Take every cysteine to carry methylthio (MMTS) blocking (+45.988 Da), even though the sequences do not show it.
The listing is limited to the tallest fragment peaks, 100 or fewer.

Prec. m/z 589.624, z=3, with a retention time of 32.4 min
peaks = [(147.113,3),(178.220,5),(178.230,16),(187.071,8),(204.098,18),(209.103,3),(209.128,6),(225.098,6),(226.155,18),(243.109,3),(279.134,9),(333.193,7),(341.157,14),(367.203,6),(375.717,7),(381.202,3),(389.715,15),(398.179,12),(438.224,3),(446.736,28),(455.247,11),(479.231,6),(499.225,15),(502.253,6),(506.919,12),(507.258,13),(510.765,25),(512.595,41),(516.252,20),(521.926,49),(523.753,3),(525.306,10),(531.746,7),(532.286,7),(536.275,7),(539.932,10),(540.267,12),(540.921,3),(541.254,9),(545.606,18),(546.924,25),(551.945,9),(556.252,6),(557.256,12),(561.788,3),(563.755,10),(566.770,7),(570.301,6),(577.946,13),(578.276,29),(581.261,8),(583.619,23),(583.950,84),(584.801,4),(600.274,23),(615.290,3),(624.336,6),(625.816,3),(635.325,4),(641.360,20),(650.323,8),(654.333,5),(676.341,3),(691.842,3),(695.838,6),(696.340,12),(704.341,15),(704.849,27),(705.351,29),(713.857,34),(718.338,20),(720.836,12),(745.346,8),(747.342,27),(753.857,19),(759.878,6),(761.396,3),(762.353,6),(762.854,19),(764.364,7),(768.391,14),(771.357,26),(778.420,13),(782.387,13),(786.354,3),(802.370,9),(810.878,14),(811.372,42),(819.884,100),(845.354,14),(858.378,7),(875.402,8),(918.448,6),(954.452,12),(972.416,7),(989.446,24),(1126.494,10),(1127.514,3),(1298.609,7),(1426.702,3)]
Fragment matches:
- y2+, 204.10
- y3+, 341.16
- y4+, 398.18
- y5+, 499.23
- y6+, 600.27
- y7+, 747.34
- y8+, 875.40
- y9+, 989.45
- y10+, 1126.49
- y10++, 563.76
- y13++, 720.84
- y14++, 771.36
- y15++, 819.88
- y15+++, 546.92
- b2+, 226.16
- b6+, 641.36
- b7+, 778.42
- b7++, 389.72
- b8++, 446.74
- b9++, 510.77
- b13+, 1426.70
- b13++, 713.86
- b14++, 782.39
- y2-NH3+, 187.07
- y8-NH3+, 858.38
- y9-NH3+, 972.42
- y14-H2O++, 762.35
- y15-H2O++, 810.88
- y15-NH3++, 811.37
- b2-NH3+, 209.13
- b6-NH3+, 624.34
- b7-NH3+, 761.40
- b7-NH3++, 381.20
- b8-NH3++, 438.22
- b9-NH3++, 502.25
- b11-H2O++, 625.82
- b12-H2O++, 676.34
- b13-H2O++, 704.85
- b13-NH3++, 705.35
- prec-H2O+++, 583.62
- prec-NH3+++, 583.95
- internal HA, 209.10
- internal NQ, 243.11
- internal PTSNLH, 650.32
Best match: KPTSNLHNQFTTGHAN (confidence 99%)
Chemical formula: C75H115N25O25 | Monoisotopic mass: 1765.8496 Da | Bonds covered: 12 of 15 | Protein match: Proliferation marker protein Ki-67 (Mki67, E9PVX6) | Protein positions: 637-652 | Protein's organism: Mus musculus | Observed mass: 1765.850 Da

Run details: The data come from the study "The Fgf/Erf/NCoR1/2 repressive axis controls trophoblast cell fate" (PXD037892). The specimen is from Mus musculus. Proteins were cut into peptides with trypsin. The experiment used HCD for fragmentation.